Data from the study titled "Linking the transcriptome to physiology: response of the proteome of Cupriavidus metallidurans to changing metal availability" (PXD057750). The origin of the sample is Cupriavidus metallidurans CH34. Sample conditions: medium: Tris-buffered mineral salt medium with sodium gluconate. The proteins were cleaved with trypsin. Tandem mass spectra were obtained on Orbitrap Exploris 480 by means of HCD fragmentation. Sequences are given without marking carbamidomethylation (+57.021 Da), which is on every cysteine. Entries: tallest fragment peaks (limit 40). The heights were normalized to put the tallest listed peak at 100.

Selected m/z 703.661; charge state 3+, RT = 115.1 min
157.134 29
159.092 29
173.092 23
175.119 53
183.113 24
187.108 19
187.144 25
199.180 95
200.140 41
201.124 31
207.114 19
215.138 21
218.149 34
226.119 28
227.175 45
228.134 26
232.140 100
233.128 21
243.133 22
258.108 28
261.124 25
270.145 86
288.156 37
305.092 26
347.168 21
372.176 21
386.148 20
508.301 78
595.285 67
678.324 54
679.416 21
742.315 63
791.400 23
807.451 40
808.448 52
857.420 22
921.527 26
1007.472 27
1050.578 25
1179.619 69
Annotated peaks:
y1 175.119
y2 232.140
y3 347.168
y5 595.285
y6 742.315
b3 288.156
y6-CH4SO 678.324
y7-CH4SO 791.400
b3-H2O 270.145
b9-H2O 857.420
internal CGS 305.092
Best hit: SSLICGSVAYDTIM[Oxidation]TFDGR [fairly confident, 90%]
Mods: oxidation on M14
Molecular formula: C89H141N23O32S2
Matched intensity: 36%
Backbone bonds with an ion: 6 of 18
Protein match: Carbohydrate kinase, PfkB family (Rmet_3069, Q1LIT5)
Residues: 2-20
Stretches of unproven order: S1-L3, I4-I13, T15-F16